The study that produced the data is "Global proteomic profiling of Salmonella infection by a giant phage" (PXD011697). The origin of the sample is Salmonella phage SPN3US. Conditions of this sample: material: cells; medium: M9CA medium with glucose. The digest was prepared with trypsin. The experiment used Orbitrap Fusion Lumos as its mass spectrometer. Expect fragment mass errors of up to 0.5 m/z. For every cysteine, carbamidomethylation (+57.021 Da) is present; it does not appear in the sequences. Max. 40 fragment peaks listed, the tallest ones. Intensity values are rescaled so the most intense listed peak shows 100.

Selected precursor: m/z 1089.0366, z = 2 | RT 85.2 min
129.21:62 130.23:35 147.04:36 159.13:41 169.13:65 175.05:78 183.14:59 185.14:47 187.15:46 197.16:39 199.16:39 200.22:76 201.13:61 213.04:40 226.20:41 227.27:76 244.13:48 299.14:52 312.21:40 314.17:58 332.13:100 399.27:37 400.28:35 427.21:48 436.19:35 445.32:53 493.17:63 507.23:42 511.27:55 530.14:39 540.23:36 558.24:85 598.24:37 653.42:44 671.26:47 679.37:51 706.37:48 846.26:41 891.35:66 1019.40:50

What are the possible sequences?
EAMLLLLDQMQGQNVSSGSR (99%)

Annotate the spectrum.
y1 (175.05) | y5 (493.17) | y7 (706.37) | y9 (891.35) | y10 (1019.40) | b3 (332.13) | b5 (558.24) | b6 (671.26) | b5-H2O (540.23)

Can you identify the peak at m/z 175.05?
The peak at m/z 175.05 is the ion y1, which here means the last residue (R), charge 1+.

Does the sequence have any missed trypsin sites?
None.

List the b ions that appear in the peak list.
b3, b5 and b6.